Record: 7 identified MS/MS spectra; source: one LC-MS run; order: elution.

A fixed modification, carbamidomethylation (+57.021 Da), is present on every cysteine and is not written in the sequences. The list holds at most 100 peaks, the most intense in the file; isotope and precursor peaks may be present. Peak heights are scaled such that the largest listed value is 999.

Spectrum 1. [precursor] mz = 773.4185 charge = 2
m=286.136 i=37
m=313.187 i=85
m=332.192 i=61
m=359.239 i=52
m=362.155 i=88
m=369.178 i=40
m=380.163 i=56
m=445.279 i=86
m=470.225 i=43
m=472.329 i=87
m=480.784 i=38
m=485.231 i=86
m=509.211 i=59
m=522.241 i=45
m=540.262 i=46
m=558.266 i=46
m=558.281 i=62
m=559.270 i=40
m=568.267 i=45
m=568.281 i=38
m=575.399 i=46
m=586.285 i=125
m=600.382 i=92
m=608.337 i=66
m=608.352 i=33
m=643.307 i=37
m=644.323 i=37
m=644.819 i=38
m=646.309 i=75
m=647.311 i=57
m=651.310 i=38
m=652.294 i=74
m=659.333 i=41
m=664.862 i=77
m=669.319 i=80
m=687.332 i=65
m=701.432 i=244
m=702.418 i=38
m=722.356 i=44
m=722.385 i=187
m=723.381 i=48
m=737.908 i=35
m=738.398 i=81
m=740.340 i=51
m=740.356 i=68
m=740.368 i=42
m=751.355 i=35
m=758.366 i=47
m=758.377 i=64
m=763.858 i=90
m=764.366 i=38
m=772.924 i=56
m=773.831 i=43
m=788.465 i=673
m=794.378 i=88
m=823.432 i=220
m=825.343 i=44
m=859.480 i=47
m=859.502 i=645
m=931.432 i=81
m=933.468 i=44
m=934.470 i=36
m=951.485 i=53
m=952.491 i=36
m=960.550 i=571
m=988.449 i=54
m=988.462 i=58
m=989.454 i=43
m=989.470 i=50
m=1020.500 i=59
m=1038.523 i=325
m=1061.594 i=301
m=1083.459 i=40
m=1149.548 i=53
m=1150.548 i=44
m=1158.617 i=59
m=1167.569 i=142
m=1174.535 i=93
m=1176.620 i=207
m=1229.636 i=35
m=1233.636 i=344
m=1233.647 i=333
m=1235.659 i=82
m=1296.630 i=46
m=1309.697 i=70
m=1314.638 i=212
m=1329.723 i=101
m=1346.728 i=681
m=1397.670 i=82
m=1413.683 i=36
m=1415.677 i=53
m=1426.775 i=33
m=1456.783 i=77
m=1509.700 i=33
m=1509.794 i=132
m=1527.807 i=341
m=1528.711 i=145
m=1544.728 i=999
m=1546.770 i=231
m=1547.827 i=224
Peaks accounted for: y3+ +ALR (359.239), y4+ +L (472.329), y5+ +Q (600.382), y6+ +T (701.432), y7+ +S (788.465), y8+ +A (859.502), y9+ +T (960.550), y9++ (480.784), y10+ +T (1061.594), y11+ +D (1176.620), y12+ +G (1233.647), y13+ +L (1346.728), y14++ +Q (737.908), b3+ +AQL (313.187), b5+ +GD (485.231), b6+ +T (586.285), b7+ +T (687.332), b8+ +A (758.366), y11-H2O+ (1158.617), y13-NH3+ (1329.723), y13-H2O++ (664.862), y14-H2O+ (1456.783), b6-H2O+ (568.267), b7-H2O+ (669.319), b8-H2O+ (740.356), a7+ (659.333)
Rank 1: AQLGDTTASTQLALR (99%)
Probable second peptide in the scan: MTFESQTNYLNAK, charge 2, m/z 773.87; its peaks: y3+ (332.192), b3+ (380.163), y4+ (445.279), b4+ (509.211), y5+ (608.337), y6+ (722.385), y7+ (823.432), b7+ (825.343), y8+ (951.485), y9+ (1038.523), y10+ (1167.569), y11+ (1314.638), y12+ (1415.677)

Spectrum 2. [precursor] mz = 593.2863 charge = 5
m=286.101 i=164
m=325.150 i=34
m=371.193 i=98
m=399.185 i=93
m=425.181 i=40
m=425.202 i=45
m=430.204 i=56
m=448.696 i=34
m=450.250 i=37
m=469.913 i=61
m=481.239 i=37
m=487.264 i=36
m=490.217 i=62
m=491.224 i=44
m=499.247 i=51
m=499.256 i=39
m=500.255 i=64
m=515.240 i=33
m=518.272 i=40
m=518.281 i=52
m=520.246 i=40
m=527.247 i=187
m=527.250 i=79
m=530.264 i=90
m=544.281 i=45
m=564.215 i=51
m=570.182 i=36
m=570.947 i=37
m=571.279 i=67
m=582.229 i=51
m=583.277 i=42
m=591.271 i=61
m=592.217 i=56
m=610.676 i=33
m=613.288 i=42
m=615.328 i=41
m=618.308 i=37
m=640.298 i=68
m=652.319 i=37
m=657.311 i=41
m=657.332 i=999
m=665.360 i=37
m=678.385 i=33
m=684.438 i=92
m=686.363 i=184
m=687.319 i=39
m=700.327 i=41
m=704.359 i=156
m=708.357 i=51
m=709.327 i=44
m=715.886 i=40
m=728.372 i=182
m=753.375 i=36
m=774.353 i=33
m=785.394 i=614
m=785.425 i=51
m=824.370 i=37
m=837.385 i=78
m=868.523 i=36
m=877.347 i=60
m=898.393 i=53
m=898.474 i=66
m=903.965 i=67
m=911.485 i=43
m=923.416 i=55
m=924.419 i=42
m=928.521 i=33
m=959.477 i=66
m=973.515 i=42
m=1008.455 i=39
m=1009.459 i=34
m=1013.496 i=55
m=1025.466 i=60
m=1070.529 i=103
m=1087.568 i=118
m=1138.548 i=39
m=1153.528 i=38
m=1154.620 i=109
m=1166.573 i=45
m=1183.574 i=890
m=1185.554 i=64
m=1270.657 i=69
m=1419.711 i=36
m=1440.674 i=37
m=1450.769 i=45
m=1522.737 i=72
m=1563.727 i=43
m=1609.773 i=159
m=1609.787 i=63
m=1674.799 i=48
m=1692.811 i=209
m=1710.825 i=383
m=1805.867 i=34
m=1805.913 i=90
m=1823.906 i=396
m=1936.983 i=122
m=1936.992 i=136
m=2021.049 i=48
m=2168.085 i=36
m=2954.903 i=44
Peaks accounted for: y4+ (518.272), y6+ +PA (686.363), y7+ +V (785.425), y11+ (1270.657), y12++ +H (704.359), y12+++ (469.913), y13+ +D (1522.737), y14+ +S (1609.773), y15+ +T (1710.825), y15+++ (570.947), y16+ +I (1823.906), y17+ +I (1936.992), y15-H2O+ (1692.811), y16-H2O+ (1805.913), b8-H2O+ (877.347), int PSTMI (530.264), y15+++ isotope (571.279)
Rank 1: ANTCYPSTMIITSDHDDRVVPAHSFK (90%)

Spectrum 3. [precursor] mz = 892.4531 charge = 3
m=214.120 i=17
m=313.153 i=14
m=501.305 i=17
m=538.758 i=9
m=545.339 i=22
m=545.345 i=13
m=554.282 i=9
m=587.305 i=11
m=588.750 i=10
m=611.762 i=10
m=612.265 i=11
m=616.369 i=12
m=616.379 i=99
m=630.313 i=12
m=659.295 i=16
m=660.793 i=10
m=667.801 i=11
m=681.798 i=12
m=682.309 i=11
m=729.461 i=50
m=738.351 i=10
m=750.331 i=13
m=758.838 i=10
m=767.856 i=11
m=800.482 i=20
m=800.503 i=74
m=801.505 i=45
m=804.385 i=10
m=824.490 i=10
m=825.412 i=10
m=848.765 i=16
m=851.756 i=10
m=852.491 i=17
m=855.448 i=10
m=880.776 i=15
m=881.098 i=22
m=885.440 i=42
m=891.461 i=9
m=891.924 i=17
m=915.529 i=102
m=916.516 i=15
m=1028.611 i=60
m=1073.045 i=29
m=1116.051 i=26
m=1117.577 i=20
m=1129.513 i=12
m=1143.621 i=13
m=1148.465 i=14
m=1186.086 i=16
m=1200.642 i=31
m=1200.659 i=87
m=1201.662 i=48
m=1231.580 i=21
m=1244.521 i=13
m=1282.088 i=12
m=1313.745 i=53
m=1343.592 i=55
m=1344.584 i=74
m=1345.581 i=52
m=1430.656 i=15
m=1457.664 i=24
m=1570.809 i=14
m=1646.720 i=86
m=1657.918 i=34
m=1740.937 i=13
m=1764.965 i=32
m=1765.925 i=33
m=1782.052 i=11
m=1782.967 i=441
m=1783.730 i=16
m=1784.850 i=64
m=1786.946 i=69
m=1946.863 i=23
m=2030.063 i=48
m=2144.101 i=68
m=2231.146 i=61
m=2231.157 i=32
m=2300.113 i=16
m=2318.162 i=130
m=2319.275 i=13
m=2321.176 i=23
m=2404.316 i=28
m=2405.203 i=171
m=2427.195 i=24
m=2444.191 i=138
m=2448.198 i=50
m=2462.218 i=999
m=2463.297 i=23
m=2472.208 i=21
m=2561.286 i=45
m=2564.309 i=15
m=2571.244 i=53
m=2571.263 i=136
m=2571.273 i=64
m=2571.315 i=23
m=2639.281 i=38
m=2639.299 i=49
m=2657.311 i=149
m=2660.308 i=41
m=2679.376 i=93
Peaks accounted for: y4+ (545.339), y5+ +A (616.379), y6+ +L (729.461), y7+ +A (800.503), y8+ +D (915.529), y9+ +I (1028.611), y10+ +D (1143.621), y11+ +G (1200.659), y12+ +L (1313.745), y15+ +RST (1657.918), y16+ +E (1786.946), y18+ +NE (2030.063), y19+ +N (2144.101), y20+ +S (2231.146), y20++ (1116.051), y21+ +S (2318.162), y22+ +S (2405.203), y23+ +G (2462.218), y24+ +V (2561.286), b2+ +NV (214.120), b13++ (681.798), b14++ +L (738.351), b19+ (1946.863), y23-H2O+ (2444.191), b12-NH3+ (1244.521), b13-H2O+ (1344.584), b14-H2O+ (1457.664), y7+ isotope (801.505), y11+ isotope (1201.662), b13-H2O+ isotope (1345.581)
Rank 1: NVGSSSNNEERSTLGDIDALAELKR (99%)

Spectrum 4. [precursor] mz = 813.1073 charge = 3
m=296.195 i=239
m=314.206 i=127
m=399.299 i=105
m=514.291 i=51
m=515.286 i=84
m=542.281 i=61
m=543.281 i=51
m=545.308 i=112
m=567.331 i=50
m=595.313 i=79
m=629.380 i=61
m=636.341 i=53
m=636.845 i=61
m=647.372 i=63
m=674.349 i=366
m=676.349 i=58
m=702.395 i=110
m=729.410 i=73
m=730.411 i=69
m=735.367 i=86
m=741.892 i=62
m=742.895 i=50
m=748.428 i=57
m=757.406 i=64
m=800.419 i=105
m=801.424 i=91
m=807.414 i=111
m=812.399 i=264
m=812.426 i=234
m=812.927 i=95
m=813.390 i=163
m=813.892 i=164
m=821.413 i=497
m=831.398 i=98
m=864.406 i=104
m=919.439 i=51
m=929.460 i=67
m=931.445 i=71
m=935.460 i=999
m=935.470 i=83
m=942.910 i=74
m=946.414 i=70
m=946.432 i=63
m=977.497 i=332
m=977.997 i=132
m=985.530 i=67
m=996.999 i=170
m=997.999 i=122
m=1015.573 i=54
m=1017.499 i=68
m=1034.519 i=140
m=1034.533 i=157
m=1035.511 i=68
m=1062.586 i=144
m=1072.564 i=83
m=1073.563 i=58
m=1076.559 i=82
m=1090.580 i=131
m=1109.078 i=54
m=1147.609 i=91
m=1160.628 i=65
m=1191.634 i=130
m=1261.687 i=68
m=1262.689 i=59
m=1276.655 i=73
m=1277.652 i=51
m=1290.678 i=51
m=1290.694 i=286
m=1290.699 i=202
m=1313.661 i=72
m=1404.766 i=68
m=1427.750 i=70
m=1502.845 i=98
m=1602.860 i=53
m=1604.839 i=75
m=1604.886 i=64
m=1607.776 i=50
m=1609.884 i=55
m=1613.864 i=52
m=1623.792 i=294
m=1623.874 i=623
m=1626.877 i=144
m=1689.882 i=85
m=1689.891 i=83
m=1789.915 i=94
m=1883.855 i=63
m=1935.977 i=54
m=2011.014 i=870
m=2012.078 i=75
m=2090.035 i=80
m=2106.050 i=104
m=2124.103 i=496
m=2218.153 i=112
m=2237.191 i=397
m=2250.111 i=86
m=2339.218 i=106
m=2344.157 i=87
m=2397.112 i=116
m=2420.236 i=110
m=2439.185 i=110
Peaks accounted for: y5+ (545.308), y6+ +E (674.349), y7+ +F (821.413), y8+ +N (935.460), y9+ +V (1034.533), y10+ +I (1147.609), y11+ +E (1276.655), y15+ (1689.882), y17++ +YT (977.497), y18+ +G (2011.014), y19+ +I (2124.103), y20+ +L (2237.191), b3+ +VTL (314.206), b6+ +IGY (647.372), b7+ +T (748.428), b10+ +GKE (1062.586), b12+ +VE (1290.694), b13++ +I (702.395), b14+ +V (1502.845), y9-NH3+ (1017.499), y17-H2O+ (1935.977), y18-H2O++ (996.999), y21-H2O++ (1160.628), b3-H2O+ (296.195), b12-H2O++ (636.845), y17++ isotope (977.997), y11+ isotope (1277.652)
Rank 1: VTLIGYTGKEVEIVNFENGNIK (99%)

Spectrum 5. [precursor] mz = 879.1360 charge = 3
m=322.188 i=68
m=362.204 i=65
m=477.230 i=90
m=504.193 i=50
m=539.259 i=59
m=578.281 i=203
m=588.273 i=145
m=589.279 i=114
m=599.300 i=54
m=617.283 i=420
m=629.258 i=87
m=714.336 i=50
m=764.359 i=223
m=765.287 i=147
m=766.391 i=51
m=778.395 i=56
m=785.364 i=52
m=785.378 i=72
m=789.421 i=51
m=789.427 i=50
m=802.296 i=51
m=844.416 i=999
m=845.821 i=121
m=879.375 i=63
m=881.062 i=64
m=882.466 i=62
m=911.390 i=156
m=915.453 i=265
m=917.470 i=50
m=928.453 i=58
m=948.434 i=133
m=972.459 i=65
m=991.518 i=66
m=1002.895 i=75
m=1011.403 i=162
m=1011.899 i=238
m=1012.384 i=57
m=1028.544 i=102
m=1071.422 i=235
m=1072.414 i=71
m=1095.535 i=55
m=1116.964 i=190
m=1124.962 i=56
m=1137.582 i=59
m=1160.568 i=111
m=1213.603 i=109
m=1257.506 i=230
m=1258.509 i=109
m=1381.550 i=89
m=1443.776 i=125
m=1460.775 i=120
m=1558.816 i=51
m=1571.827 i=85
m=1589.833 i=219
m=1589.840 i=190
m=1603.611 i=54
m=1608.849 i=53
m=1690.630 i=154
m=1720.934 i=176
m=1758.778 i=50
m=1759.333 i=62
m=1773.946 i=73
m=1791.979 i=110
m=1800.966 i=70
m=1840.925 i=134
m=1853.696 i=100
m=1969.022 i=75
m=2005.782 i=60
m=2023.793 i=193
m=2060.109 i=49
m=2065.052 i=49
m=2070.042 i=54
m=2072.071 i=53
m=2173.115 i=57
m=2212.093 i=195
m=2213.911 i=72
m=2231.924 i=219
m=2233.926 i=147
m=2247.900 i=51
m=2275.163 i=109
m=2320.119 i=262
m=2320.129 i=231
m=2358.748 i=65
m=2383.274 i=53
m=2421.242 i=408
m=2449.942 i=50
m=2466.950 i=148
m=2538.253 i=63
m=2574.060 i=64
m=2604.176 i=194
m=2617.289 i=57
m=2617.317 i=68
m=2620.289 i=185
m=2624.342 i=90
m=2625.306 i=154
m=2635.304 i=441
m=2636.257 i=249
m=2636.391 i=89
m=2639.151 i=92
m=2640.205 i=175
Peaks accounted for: y7+ (844.416), y8+ +A (915.453), y9+ +L (1028.544), y16+ (1800.966), y19+ +DGV (2072.071), y20+ +T (2173.115), y21++ +T (1137.582), y22+ +F (2421.242), b3+ +TIF (362.204), b9+ (991.518), b14+ (1460.775), b16+ +FL (1720.934), b17+ +A (1791.979), b14-NH3+ (1443.776), b15-H2O+ (1589.833), b17-H2O+ (1773.946)
Rank 1: TIFTTDGVRPATLSFLAPSENIER (90%)

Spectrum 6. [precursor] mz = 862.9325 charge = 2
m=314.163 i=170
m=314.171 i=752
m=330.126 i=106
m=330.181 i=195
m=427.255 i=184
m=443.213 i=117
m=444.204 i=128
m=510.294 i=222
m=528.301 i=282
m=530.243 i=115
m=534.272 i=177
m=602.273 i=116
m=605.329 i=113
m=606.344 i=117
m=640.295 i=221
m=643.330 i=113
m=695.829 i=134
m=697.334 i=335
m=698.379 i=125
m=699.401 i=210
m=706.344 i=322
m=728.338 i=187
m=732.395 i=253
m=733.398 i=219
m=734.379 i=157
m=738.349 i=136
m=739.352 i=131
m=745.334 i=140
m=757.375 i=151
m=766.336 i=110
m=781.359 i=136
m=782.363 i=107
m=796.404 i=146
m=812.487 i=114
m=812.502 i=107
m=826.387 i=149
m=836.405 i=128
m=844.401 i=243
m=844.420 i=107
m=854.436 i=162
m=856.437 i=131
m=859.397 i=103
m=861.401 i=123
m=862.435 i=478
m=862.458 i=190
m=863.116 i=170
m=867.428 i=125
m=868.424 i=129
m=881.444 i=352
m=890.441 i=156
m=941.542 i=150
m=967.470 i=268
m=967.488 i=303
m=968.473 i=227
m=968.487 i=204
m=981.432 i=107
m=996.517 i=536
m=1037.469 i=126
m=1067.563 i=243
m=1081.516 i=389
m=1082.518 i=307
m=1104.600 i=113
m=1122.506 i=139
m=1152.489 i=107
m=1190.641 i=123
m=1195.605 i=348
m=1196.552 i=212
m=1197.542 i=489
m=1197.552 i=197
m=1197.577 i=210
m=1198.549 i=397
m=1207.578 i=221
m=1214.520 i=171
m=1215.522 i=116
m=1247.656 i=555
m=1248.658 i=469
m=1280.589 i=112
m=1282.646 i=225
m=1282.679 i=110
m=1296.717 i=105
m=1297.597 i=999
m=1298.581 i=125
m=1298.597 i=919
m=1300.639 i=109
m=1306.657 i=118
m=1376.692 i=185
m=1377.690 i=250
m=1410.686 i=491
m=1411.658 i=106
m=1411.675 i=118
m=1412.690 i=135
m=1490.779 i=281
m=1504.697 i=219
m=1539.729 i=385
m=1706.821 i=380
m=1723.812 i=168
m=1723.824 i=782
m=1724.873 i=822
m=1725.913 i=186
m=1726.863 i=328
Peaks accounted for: y4+ (534.272), y5+ +Y (697.334), y6+ +V (796.404), y8+ +SL (996.517), y9+ +A (1067.563), y10+ +Q (1195.605), y11+ +S (1282.646), y12++ +L (698.379), b3+ +VDD (330.126), b4+ +L (443.213), b5+ +S (530.243), b6-H2O+ (640.295)
Rank 1: VDDLSQASLVYLMDR (90%)
Probable second peptide in the scan: ALEITDNSFQDMVLK, charge 2, m/z 862.43; its peaks: b3+ (314.171), b4+ (427.255), b5+ (528.301), y5+ (605.329), b6+ (643.330), b7+ (757.375), b8+ (844.401), y8+ (967.488), y12+ (1410.686), y13+ (1539.729)

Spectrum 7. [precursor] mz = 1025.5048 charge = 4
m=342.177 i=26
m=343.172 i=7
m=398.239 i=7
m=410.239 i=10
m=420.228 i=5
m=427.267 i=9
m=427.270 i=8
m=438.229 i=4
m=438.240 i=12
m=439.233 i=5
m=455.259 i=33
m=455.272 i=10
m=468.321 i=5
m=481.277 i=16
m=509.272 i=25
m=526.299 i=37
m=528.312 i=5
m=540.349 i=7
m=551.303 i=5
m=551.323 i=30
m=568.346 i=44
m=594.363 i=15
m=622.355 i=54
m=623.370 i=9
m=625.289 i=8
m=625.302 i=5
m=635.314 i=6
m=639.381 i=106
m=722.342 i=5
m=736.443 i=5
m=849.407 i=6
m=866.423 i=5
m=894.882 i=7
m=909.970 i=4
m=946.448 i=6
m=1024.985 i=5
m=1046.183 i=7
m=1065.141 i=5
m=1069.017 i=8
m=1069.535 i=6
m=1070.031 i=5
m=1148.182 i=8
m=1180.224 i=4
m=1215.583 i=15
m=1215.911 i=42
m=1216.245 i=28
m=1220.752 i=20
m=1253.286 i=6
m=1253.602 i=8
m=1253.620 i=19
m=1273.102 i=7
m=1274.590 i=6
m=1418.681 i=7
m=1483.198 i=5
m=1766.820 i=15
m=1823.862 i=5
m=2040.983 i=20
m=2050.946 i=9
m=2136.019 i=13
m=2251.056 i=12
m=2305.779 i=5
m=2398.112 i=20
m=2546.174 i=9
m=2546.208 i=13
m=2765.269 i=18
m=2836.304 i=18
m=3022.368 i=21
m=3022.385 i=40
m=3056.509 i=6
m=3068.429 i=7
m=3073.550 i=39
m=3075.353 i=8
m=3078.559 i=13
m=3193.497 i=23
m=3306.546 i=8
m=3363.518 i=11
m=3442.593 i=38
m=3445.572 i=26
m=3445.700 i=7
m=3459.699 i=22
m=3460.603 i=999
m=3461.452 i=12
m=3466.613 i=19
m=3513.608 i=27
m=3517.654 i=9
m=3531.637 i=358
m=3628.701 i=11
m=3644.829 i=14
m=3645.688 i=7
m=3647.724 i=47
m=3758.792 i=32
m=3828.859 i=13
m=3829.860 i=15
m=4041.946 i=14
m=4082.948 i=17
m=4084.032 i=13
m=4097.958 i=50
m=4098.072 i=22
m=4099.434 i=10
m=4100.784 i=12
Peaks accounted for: y5+ (635.314), y6+ +S (722.342), y12+ (1274.590), y19+ (2136.019), y20+ +D (2251.056), y21+ +F (2398.112), y22++ +F (1273.102), y24+ +GY (2765.269), y25+ +A (2836.304), y26++ +E (1483.198), y27+ +G (3022.368), y30+ +NGL (3306.546), y31+ +G (3363.518), y32+ +P (3460.603), y33+ +A (3531.637), y34+++ +L (1215.583), y35+++ +I (1253.286), y36+ +A (3828.859), y38+ +NV (4041.946), b4+ (342.177), b5+ +I (455.259), b6+ +L (568.346), b7+ +A (639.381), b8+ +P (736.443), y32-H2O+ (3442.593), y33-H2O+ (3513.608), b5-NH3+ (438.240), b6-NH3+ (551.323), b7-NH3+ (622.355), a5+ (427.267), a6+ (540.349), int NVAI (398.239), y34+++ isotope (1215.911), y34+++ 2nd isotope (1216.245), y35+++ isotope (1253.620), y36+ isotope (3829.860)
Rank 1: GNVAILAPGNGLGEAGYFFDGQYLRPFATEGGHSEFSPR (90%)

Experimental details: Organism(s): Chryseobacterium nematophagum. Sample details: material: culture supernatant (secreted proteins); time: overnight culture; extract: TCA precipitation. Proteins were proteolysed with trypsin. Spectra from timsTOF HT.